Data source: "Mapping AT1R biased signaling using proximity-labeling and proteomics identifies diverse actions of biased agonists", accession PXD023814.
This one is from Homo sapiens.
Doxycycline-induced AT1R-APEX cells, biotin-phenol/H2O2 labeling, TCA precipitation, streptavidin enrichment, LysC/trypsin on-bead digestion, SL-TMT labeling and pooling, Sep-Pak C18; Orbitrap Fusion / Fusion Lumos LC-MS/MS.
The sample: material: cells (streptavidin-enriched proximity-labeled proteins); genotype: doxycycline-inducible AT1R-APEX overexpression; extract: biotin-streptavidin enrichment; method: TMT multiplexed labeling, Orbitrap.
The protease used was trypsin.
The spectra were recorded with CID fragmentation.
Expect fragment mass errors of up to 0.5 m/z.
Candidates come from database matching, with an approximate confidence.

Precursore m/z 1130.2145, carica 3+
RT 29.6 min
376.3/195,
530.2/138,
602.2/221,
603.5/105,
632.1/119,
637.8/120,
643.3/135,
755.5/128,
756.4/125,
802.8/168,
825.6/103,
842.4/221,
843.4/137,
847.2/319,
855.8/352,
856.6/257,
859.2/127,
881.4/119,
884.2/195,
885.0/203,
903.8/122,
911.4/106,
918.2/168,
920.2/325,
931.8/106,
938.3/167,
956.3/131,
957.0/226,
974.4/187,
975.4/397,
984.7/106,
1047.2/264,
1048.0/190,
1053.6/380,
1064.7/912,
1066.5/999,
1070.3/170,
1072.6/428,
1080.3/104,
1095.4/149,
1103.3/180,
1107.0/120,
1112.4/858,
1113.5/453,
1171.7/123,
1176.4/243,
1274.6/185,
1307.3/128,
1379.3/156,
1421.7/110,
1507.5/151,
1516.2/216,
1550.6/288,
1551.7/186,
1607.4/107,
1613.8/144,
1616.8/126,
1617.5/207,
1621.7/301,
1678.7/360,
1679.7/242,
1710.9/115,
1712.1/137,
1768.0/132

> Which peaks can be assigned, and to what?
y1 +K[TMT6plex] at 376.3; y3 +PE at 602.2; y9 at 1274.6; y9(2+) at 637.8; y12 +PLE at 1613.8; y13 +P at 1710.9; y13(2+) at 855.8; y14 +G at 1768.0; y15(2+) +A at 920.2; y18(2+) +MNE at 1107.0; y19(2+) +E at 1171.7; y23(2+) at 1379.3; y26(2+) +GSE at 1516.2; b4 at 632.1; b6 +SQ at 847.2; b7 +A at 918.2; b9 +EE at 1176.4; b11 +MN at 1421.7; b12 +E at 1550.6; b13 +A at 1621.7; b14 +G at 1678.7; y7-NH3 at 1072.6; y16-H2O(2+) at 975.4; y5-NH3 or y21-H2O(3+) at 842.4; y14(2+) or y22-H2O(3+) at 885.0; y16(2+) or b17-H2O(2+) at 984.7; b10 or b23-H2O(2+) at 1307.3; b12 M+1 at 1551.7; b14 M+1 at 1679.7; y13 M+1 at 1712.1

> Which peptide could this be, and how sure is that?
[TMT6plex]-EGSESQAEEMNEAGPPLEANTETRPEK[TMT6plex] (99%)

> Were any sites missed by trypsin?
Missed cleavages: none.